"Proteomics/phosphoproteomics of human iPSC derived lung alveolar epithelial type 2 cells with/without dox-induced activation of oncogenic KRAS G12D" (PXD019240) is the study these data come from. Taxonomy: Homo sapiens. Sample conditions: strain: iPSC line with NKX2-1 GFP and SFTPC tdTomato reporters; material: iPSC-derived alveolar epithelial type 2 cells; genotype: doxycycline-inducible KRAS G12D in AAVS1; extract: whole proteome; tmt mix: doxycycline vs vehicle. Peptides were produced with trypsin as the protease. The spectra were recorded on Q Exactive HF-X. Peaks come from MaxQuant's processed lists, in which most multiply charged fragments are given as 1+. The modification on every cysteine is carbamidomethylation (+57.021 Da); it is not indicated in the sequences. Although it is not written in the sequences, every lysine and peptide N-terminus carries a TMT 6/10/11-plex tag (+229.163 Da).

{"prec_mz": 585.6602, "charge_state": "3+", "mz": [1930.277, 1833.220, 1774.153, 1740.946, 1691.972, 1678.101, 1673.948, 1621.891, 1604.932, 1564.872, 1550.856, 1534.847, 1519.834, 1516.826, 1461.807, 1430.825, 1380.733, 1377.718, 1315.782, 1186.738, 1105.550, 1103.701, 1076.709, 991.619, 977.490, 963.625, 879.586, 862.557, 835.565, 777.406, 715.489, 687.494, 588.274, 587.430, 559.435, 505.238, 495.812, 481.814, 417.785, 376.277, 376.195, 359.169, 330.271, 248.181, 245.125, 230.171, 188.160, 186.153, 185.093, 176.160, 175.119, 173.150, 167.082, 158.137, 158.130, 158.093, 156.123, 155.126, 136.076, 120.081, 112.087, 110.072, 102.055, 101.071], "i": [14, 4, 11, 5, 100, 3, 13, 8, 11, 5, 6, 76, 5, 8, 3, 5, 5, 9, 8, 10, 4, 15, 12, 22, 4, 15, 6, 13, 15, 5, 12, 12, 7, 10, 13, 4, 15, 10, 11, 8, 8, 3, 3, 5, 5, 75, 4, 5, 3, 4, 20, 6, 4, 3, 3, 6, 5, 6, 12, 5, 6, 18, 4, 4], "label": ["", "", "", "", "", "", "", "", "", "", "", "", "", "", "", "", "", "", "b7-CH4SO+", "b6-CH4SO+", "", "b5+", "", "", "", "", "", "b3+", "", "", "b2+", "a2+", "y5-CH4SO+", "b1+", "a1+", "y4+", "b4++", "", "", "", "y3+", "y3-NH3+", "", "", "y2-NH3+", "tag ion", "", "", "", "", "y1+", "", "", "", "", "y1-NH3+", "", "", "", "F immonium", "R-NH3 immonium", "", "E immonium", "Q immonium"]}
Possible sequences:
  KQFQLM(+15.99)ENSR | 99%
Modified residues: oxidation on M6; Molecular formula: C70[13C]8H129N19[15N]2O22S; Precursor error: +2.1 ppm; Intensity explained: 34%; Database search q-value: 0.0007; Protein: PALM2-AKAP2 fusion protein (PALM2AKAP2, Q9Y2D5); Location: 559-568; Protein's organism: Homo sapiens; Order taken from the database: N8-S9